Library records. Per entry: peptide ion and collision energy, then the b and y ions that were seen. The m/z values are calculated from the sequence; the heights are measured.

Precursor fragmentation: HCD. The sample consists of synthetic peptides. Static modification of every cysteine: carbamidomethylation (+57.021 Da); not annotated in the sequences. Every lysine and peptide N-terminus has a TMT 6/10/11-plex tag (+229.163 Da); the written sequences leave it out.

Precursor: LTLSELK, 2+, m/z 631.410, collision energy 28
-----
343.254:96 "b1"
376.276:48 "y1"
444.302:47 "b2"
489.360:54 "y2"
557.386:49 "b3"
618.402:28 "y3"
644.418:21 "b4"
705.434:64 "y4"
773.461:50 "b5"
818.518:44 "y5"
886.545:27 "b6"
919.566:100 "y6"
-----

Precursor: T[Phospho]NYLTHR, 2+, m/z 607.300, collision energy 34
-----
175.119:100 "y1"
312.178:18 "y2"
411.184:20 "b1"
413.226:26 "y3"
526.310:17 "y4"
688.290:12 "b3"
689.373:10 "y5"
801.375:14 "b4"
803.416:33 "y6"
1039.481:8 "b6"
-----

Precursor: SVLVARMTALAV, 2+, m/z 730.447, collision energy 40
-----
118.086:11 "y1"
189.123:25 "y2"
317.202:67 "b1"
416.271:44 "b2"
428.284:43 "b6++"
529.355:87 "b3"
544.328:23 "b8++"
579.847:58 "b9++"
628.423:100 "b4"
636.389:63 "b10++"
671.908:40 "b11++"
699.460:46 "b5"
832.471:17 "y8"
931.539:22 "y9"
1044.623:39 "y10"
1087.650:7 "b8"
1143.692:27 "y11"
1158.687:14 "b9"
-----

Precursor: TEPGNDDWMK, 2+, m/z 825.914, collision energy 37
-----
331.218:57 "b1"
376.276:61 "y1"
460.260:100 "b2"
507.316:42 "y2"
557.313:4 "b3"
596.287:5 "y8++"
614.335:5 "b4"
693.396:75 "y3"
728.378:10 "b5"
808.422:33 "y4"
843.405:26 "b6"
923.449:9 "y5"
958.432:60 "b7"
1094.514:11 "y7"
1144.511:12 "b8"
1191.567:58 "y8"
1275.551:6 "b9"
1320.609:5 "y9"
-----

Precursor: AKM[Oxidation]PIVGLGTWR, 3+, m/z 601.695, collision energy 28
-----
175.119:50 "y1"
301.207:12 "b1"
329.736:27 "b2++"
361.198:6 "y2"
403.254:87 "b3++"
451.780:5 "b4++"
462.246:3 "y3"
499.793:4 "y9++"
508.322:100 "b5++"
519.267:14 "y4"
557.857:70 "b6++"
586.367:24 "b7++"
632.352:6 "y5"
642.909:16 "b8++"
671.420:16 "b9++"
689.373:35 "y6"
721.944:27 "b10++"
751.939:8 "y11++"
788.441:36 "y7"
814.984:7 "b11++"
998.578:18 "y9"
-----

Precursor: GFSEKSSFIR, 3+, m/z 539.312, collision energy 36
-----
175.119:89 "y1"
287.192:7 "b1"
288.203:5 "y2"
434.260:7 "b2"
435.271:2 "y3"
483.800:21 "y6++"
504.300:20 "b5++"
521.292:6 "b3"
522.303:6 "y4"
547.816:18 "b6++"
548.322:12 "y7++"
591.332:78 "b7++"
591.838:50 "y8++"
609.336:8 "y5"
650.335:13 "b4"
664.866:100 "b8++"
665.372:72 "y9++"
721.408:54 "b9++"
-----

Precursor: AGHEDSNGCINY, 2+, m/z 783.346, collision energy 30
-----
182.081:4 "y1"
296.124:17 "y2"
301.207:2 "b1"
358.229:2 "b2"
409.208:3 "y3"
413.698:5 "b6++"
470.720:17 "b7++"
495.288:11 "b3"
499.230:50 "b8++"
569.239:1 "y4"
579.246:100 "b9++"
624.330:11 "b4"
635.788:18 "b10++"
692.809:26 "b11++"
739.357:16 "b5"
826.389:7 "b6"
940.432:11 "b7"
997.454:10 "b8"
1157.484:11 "b9"
1270.568:4 "b10"
-----

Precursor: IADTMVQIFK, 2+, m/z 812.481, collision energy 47
-----
343.254:60 "b1"
376.276:37 "y1"
414.291:22 "b2"
523.344:31 "y2"
529.318:100 "b3"
630.366:50 "b4"
636.428:9 "y3"
761.406:41 "b5"
764.487:6 "y4"
860.475:15 "b6"
863.555:3 "y5"
988.534:8 "b7"
-----

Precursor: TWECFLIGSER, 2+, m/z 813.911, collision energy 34
-----
175.119:100 "y1"
304.162:8 "y2"
331.218:77 "b1"
391.194:7 "y3"
448.215:30 "y4"
517.297:20 "b2"
561.299:16 "y5"
646.340:30 "b3"
674.383:10 "y6"
806.370:27 "b4"
821.452:12 "y7"
953.439:30 "b5"
981.482:20 "y8"
1066.523:33 "b6"
1110.525:13 "y9"
1179.607:14 "b7"
1236.628:5 "b8"
1296.604:20 "y10"
1323.661:2 "b9"
1452.703:6 "b10"
-----

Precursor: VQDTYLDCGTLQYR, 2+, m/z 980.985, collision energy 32
-----
175.119:23 "y1"
329.239:49 "b1"
338.182:7 "y2"
449.216:5 "y7++"
457.297:21 "b2"
466.241:6 "y3"
572.324:71 "b3"
579.325:5 "y4"
673.372:18 "b4"
680.373:3 "y5"
737.394:8 "y6"
836.435:22 "b5"
897.425:100 "y7"
949.519:33 "b6"
1012.452:17 "y8"
1064.546:62 "b7"
1125.536:12 "y9"
1224.577:6 "b8"
1281.598:6 "b9"
1288.599:13 "y10"
1382.646:10 "b10"
1389.647:52 "y11"
1495.730:6 "b11"
1504.674:16 "y12"
1623.789:4 "b12"
1632.732:23 "y13"
-----